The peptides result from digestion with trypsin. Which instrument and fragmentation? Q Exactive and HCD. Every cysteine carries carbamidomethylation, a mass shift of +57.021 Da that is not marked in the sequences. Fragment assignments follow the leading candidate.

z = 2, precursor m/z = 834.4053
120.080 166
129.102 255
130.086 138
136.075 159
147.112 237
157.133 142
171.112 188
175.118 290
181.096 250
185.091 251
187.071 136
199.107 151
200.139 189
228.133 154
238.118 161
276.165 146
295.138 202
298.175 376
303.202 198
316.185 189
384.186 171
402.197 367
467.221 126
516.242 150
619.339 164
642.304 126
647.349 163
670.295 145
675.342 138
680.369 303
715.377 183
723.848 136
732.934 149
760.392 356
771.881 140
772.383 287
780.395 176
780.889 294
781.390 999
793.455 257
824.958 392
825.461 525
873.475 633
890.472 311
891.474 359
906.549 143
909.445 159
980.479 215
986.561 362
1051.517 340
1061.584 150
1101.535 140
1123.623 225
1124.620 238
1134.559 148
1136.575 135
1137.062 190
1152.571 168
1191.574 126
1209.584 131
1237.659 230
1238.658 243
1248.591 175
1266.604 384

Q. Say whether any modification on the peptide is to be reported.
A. Nope.

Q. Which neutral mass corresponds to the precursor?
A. The value is 1666.796 Da, the product of (m/z − 1.00728) and 2.

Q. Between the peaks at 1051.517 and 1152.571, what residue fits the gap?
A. The gap amounts to 101.054; the matching residue is threonine (T) at residue mass 101.048.

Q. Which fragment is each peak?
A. 402.197 (y4); 516.242 (y6 +GG); 647.349 (b6); 909.445 (b8 +FD); 980.479 (b9 +A); 1051.517 (b10 +A); 1152.571 (b11 +T); 1209.584 (b12 +G); 1266.604 (b13 +G); 187.071 (y2-NH3); 384.186 (y4-H2O); 1191.574 (b12-H2O); 1248.591 (b13-H2O); 723.848 (b15-H2O^2); 120.080 (F immonium)

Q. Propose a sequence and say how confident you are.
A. EAPVHLFDAATGGPTAN
Assignment confidence: firm, 99%

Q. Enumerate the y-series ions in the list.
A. y4 and y6.